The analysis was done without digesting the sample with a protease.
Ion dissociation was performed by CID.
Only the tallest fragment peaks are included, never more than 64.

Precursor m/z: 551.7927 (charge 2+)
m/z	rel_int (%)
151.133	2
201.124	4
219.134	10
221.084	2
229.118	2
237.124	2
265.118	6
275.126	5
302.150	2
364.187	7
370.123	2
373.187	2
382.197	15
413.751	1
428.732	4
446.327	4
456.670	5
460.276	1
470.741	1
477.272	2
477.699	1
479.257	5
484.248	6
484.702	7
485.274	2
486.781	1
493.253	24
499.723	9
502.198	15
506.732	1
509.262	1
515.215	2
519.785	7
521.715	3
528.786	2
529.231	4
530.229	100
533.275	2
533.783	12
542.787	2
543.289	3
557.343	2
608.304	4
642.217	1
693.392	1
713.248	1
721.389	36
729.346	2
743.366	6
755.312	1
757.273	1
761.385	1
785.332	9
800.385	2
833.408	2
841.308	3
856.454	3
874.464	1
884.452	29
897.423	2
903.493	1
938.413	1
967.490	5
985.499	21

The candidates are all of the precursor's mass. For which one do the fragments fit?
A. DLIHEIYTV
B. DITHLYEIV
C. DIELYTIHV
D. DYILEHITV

Answer A: DLIHEIYTV. Matched b and y ions by option: 11 for A, 5 for B, 4 for C and 4 for D.

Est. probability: 99%
Fragment matches: 721.389 b6, 884.452 b7, 493.253 b8++, 985.499 b8, 382.197 y3, 219.134 y2, 364.187 y3-H2O, 484.248 b8-H2O++, 743.366 y6-H2O, 265.118 int YT, 967.490 b8-H2O, 479.257 b4, 608.304 b5, 201.124 a2, 428.732 y7-H2O++, 543.289 parent-H2O++ isotope, 856.454 y7-H2O, 542.787 parent-H2O++, 229.118 b2, 485.274 y8-H2O++, 477.272 y4-H2O, 237.124 int YT-CO, 874.464 y7, 761.385 y6, 693.392 a6